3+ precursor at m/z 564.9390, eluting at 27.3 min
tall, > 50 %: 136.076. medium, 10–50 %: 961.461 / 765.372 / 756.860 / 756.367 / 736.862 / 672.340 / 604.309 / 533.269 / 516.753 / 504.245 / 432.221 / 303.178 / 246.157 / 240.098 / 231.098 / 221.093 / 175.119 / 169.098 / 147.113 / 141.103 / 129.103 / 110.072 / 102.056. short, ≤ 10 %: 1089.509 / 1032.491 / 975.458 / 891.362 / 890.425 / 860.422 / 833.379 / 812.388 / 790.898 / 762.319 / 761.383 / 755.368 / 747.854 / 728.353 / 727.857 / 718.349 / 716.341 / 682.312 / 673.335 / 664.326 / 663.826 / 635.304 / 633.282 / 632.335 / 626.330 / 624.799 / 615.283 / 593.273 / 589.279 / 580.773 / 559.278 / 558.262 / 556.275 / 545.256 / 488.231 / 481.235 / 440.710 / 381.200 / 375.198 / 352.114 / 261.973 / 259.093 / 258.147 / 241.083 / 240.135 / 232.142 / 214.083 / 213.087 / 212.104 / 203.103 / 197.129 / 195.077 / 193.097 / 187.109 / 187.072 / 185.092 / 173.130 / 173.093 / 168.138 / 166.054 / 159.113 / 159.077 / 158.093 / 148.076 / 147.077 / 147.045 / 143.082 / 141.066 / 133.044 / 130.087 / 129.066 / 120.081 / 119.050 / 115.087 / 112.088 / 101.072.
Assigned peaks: 136.076 -> immonium Y, 765.372 -> y(15)++, 533.269 -> y(5), 231.098 -> internal-TE, 102.056 -> immonium E, 432.221 -> y(4), 175.119 -> y(1), 756.860 -> y(15)-NH3++, 303.178 -> y(3), 736.862 -> y(14)++, 672.340 -> y(13)++, 604.309 -> y(6), 221.093 -> b(2), 756.367 -> y(15)-H2O++, 129.066 -> internal-AG, 101.072 -> internal-AG-CO, 193.097 -> a(2), 718.349 -> y(7), 728.353 -> y(14)-NH3++, 975.458 -> b(9), 158.093 -> y(1)-NH3, 1089.509 -> b(10), 593.273 -> b(5), 664.326 -> y(13)-NH3++ isotope, 232.142 -> y(2), 187.072 -> internal-GE, 727.857 -> y(14)-H2O++, 663.826 -> y(13)-NH3++, 203.103 -> internal-TE-CO, 159.077 -> internal-GE-CO, 860.422 -> b(8), 173.093 -> internal-AT, 197.129 -> internal-PV, 112.088 -> immonium R-NH3, 833.379 -> y(8), 580.773 -> b(11)++, 213.087 -> internal-TE-H2O, 488.231 -> b(9)++, 545.256 -> b(10)++
First choice: YGESRPVADNATEAGR - 99%
Elemental formula: C69H109N23O27
Precursor error: +5.2 ppm
Explained intensity: 54%
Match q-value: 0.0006
Order not shown by the fragments: S4-R5, P6-A8

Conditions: Peptides were generated by digestion with trypsin. The measurements used Q Exactive as the mass spectrometer and HCD for fragmentation.